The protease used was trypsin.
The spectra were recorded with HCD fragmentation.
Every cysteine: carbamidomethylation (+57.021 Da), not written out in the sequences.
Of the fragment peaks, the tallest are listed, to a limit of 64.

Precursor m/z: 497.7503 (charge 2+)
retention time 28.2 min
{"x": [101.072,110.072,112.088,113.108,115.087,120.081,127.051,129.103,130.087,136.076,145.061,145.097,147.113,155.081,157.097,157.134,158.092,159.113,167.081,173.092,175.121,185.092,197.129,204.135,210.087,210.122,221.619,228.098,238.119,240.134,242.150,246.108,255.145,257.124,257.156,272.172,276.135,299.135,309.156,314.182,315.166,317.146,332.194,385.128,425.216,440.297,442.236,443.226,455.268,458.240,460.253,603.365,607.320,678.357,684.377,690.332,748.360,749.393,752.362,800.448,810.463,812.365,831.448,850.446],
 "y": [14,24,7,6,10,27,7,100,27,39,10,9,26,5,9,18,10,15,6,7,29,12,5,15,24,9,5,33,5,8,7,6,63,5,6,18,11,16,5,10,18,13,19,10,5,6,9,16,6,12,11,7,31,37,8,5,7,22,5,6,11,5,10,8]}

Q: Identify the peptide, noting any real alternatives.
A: [Carbamyl]-TTAAFQQGK
ID confidence: 99%

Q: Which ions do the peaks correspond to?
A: 101.072 -> imm(Q), 120.081 -> imm(F), 129.103 -> y1-H2O+, 130.087 -> y1-NH3+, 145.061 -> b1+, 147.113 -> y1+, 204.135 -> y2+, 228.098 -> b2-H2O+, 246.108 -> b2+, 299.135 -> b3-H2O+, 314.182 -> y3-H2O+, 315.166 -> y3-NH3+, 317.146 -> b3+, 332.194 -> y3+, 443.226 -> y4-NH3+, 460.253 -> y4+, 607.320 -> y5+, 678.357 -> y6+, 749.393 -> y7+, 850.446 -> y8+

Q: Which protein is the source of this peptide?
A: U1 small nuclear ribonucleoprotein C (SNRPC, P09234), residues 53 to 61.